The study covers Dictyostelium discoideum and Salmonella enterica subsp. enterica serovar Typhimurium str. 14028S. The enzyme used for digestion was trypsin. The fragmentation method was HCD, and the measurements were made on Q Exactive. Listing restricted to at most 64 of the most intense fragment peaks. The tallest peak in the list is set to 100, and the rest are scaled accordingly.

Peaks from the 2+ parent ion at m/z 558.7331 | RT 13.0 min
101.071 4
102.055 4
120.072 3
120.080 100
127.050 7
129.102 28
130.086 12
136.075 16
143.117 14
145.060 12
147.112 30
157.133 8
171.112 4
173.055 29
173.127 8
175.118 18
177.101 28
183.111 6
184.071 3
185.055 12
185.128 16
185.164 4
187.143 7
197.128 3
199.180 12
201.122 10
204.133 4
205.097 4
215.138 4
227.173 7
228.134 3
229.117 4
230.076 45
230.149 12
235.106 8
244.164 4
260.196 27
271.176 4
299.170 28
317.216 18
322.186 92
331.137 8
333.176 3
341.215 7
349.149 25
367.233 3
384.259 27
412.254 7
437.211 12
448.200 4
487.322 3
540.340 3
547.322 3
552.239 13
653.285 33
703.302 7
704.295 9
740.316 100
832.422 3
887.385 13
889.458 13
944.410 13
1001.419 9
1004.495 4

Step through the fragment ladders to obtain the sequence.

Charge 2+ and m/z 558.7331 put the neutral mass of the precursor at 1115.452 Da.

Here is the y series, read from the C-terminus and starting from water plus a proton (19.018):
y1 175.118: +156.100 = R
y2 322.186: +147.068 = F
y3 437.211: +115.025 = D
y4 552.239: +115.028 = D
y5 653.285: +101.046 = T
y6 740.316: +87.031 = S
y7 887.385: +147.069 = F
y8 944.410: +57.025 = G
y9 1001.419: +57.009 = G
Remaining mass between the last y ion and MH+: 115.04 = a mass that would fit D

b series | from N-terminus | start H+ (1.007):
b2 173.055: +172.048 = maybe D + G; order not shown
b3 230.076: +57.021 = G

Together the steps give [115.04 Da]GGFSTDDFR, with each open stretch written as its mass.

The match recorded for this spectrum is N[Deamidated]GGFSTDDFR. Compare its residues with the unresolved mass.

Gap 115.04 -> N[Deamidated] (115.027)
Peptide mass: 1115.452 Da (calculated).

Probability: 99%
Peak annotations:
immonium F 120.080
a2 145.060
b2 173.055
y1 175.118
internal GF-CO 177.101
internal GF 205.097
b3 230.076
internal FS 235.106
y2 322.186
internal GGFS 349.149
y3 437.211
y4 552.239
y5 653.285
y6 740.316
y7 887.385
y8 944.410
y9 1001.419